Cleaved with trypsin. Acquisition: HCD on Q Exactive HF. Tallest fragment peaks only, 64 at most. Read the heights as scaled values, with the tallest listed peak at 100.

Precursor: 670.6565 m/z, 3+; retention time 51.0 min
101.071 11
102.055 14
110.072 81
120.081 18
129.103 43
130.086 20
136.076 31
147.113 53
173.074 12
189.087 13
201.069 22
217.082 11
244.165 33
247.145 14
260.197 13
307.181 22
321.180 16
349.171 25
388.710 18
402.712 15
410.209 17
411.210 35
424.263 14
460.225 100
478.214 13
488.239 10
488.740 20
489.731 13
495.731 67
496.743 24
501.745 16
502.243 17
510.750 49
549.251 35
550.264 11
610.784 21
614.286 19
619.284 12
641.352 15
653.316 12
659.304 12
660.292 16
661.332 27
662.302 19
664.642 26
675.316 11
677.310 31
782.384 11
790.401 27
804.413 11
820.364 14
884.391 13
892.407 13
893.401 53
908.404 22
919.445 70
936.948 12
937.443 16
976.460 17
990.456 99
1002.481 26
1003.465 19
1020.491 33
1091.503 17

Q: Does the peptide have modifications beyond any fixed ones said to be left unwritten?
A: None.

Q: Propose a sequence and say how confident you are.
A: HYRAIYDTPCIQAESDK - 90%

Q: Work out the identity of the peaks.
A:
460.225: b7^2+
990.456: y9
110.072: imm(H)
919.445: b7
495.731: y9^2+
893.401: y8
147.113: y1
510.750: b8^2+
129.103: y1-H2O
549.251: y5
1020.491: b8
677.310: y6
136.076: imm(Y)
790.401: y7
1002.481: b8-H2O
664.642: prec-H2O^3+
349.171: y3
201.069: internal PC
610.784: b10^2+
130.086: y1-NH3
1003.465: b8-NH3
1091.503: y10
502.243: b8-H2O^2+ 13C
937.443: y16^2+ 13C
501.745: b8-H2O^2+
321.180: b5^2+
641.352: b5
402.712: b6^2+
102.055: imm(E)
189.087: internal DT-CO
478.214: y4
936.948: y16^2+
173.074: internal PC-CO
659.304: y6-H2O
804.413: b6
101.071: imm(Q)
550.264: b9-H2O^2+
217.082: internal DT

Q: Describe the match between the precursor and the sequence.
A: +8.1 ppm, based on a calculated m/z of 670.6510.

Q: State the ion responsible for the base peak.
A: It is b7^2+ at m/z 460.225: the first 7 residues (HYRAIYD), charge 2+.

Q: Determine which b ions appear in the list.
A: b5, b6, b7, b8 and b10.